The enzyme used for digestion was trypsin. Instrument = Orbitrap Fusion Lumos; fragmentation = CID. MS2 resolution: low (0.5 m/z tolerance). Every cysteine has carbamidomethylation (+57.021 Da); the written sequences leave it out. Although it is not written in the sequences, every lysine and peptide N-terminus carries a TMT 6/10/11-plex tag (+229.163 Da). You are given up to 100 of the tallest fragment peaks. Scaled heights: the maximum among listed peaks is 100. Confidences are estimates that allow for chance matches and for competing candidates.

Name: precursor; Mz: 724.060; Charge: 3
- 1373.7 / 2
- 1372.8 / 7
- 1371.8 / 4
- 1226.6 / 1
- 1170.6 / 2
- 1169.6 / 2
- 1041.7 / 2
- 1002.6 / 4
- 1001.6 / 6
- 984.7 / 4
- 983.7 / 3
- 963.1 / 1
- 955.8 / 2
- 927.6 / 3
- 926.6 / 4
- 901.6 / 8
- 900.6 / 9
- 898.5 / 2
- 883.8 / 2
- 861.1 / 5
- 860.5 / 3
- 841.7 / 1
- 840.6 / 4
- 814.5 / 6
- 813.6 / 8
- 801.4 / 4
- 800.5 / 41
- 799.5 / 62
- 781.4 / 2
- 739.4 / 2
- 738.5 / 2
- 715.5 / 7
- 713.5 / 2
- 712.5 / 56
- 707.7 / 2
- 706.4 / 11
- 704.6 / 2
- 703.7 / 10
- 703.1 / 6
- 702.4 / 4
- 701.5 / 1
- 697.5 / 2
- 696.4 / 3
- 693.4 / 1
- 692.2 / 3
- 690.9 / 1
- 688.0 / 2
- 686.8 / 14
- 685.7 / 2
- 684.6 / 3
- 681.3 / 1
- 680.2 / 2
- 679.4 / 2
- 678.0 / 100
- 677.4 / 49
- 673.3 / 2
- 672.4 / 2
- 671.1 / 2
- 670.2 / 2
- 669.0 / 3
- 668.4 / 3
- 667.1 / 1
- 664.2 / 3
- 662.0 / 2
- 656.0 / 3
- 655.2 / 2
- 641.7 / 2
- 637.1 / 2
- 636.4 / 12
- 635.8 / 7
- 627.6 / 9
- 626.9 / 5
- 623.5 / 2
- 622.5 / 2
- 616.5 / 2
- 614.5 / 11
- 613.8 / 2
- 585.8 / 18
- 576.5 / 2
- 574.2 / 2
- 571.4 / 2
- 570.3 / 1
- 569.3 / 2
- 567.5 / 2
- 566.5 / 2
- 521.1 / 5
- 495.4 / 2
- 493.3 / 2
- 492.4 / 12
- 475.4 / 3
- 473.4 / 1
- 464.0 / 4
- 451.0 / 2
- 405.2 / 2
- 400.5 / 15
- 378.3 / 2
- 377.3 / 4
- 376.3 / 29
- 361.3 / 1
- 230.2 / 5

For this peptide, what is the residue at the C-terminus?
It is arginine (R).

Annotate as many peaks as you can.
702.4 (y6), 799.5 (y7 +P), 400.5 (y7++), 900.6 (y8 +T), 1001.6 (y9 +T), 571.4 (b3 +MPL), 684.6 (b4 +L), 813.6 (b5 +E), 926.6 (b6 +L), 983.7 (b7 +G), 1371.8 (b11), 686.8 (b11++), 475.4 (y4-NH3), 1170.6 (y11-NH3), 626.9 (b10-H2O++), 677.4 (b11-H2O++), 927.6 (b6 M+1), 1002.6 (y9 M+1)

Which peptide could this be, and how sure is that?
MPLLELGGETTPPLSTER
Certainty: 0.99

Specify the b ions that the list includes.
b3, b4, b5, b6, b7 and b11.